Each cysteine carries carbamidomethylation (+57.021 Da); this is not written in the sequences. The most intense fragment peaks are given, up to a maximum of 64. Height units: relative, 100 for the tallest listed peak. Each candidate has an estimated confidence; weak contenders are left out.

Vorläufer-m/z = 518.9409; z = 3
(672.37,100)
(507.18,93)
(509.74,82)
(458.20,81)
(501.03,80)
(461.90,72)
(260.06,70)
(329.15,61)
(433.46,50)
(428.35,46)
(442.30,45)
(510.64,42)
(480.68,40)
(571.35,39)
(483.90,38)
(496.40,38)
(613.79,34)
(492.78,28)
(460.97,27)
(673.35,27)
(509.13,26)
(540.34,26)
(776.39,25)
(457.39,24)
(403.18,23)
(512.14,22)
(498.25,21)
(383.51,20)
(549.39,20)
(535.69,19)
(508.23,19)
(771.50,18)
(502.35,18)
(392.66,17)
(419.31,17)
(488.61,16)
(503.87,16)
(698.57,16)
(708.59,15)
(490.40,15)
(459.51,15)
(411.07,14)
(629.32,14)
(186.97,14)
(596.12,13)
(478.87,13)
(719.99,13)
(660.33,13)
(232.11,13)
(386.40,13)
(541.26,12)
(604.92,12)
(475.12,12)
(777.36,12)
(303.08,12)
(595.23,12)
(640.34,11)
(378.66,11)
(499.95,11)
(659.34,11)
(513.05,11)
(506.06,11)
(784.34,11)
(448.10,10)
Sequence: CHSKGTIVTIEGPR
ID confidence: 0.99
Also possible: none close
Mods: only the fixed ones | Chemical formula: C65H111N21O21S | Error: +1.6 ppm | Intensity explained: 29% | Bond coverage: 6 of 13 | From protein: S-methyl-5'-thioadenosine phosphorylase (Mtap, Q9CQ65) | Location: 163-176 | Protein's organism: Mus musculus
Peak annotations:
329.15	y3
386.40	y7++
392.66	b7++
442.30	b8++
458.20	y4
492.78	b9++
549.39	b10++
571.35	y5
613.79	b11++
629.32	y12++
672.37	y6
673.35	y6 isotope
771.50	y7
784.34	b7

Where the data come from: Organism of origin: Mus musculus. Sample conditions: strain: 4T1; material: extracellular vesicles; treatment: vehicle (cremophor); time: 72 h; medium: EV-depleted medium with 5% FBS. These spectra were measured on LTQ Orbitrap Elite. Low-resolution MS/MS; allow 0.5 m/z on fragment masses.